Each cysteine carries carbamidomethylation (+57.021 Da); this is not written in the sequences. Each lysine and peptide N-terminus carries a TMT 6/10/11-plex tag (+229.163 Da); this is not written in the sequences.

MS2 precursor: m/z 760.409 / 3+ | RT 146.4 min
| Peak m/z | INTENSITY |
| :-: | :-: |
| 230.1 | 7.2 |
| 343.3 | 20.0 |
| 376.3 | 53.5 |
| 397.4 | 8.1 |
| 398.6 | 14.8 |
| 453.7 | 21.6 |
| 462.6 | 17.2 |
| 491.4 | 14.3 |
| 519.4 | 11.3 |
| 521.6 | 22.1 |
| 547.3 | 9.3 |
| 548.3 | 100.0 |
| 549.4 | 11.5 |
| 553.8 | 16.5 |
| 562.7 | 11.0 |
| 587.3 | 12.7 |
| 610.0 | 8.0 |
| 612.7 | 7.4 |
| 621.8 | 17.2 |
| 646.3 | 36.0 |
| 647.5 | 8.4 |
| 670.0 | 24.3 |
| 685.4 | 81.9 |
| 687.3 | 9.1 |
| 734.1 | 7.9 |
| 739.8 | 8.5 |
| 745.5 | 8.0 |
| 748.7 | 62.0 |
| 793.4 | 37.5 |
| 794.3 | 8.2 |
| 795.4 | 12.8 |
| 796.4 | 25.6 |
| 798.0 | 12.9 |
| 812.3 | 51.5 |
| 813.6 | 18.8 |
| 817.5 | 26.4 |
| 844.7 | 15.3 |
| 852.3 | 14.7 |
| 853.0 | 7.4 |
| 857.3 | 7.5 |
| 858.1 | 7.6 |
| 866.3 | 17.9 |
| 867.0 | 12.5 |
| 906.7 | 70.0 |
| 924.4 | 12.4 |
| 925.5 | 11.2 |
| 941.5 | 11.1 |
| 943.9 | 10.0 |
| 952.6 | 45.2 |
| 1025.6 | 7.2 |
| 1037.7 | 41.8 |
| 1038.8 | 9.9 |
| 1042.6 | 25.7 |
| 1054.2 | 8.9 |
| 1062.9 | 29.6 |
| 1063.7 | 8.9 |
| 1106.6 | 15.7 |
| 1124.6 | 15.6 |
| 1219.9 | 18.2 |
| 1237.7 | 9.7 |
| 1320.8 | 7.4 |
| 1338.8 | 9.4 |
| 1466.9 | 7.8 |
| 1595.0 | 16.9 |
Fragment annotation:
y1 +K	376.3
y2 +D	491.4
y3 +G	548.3
y4 +H	685.4
y4++	343.3
y5 +Q	813.6
y6 +Q	941.5
y7 +T	1042.6
y9++ +SL	621.8
y10++ +M	687.3
y12++ +FL	817.5
b4	646.3
b5 +F	793.4
b5++	397.4
b6 +L	906.7
b7 +M	1037.7
b8 +S	1124.6
b8++	562.7
b9 +L	1237.7
b10 +T	1338.8
b10++	670.0
b11 +Q	1466.9
b11++	734.1
b12 +Q	1595.0
b12++	798.0
b15++ +HGD	952.6
y5-H2O	795.4
y5-NH3	796.4
y7-NH3	1025.6
y9-H2O++	612.7
b8-H2O	1106.6
b8-H2O++	553.8
b10-H2O	1320.8
b13-H2O++	857.3
y3 isotope	549.4
b4 isotope	647.5
b5 isotope	794.3
b7 isotope	1038.8
Putative peptide: SLTDFLMSLTQQHGDK - 99%
Intensity explained: 67%
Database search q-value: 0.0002
From protein: Nascent polypeptide-associated complex subunit beta (PAPYR_10044, A0ABQ8U6W8)
Residues: 99-114
Precursor neutral mass: 2278.205 Da

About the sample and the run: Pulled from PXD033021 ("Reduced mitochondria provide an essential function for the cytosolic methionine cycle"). Source organism: Paratrimastix pyriformis. Digestion protease: trypsin. Spectra from Orbitrap Fusion, fragmentation method CID. MS2 resolution: low (0.5 m/z tolerance).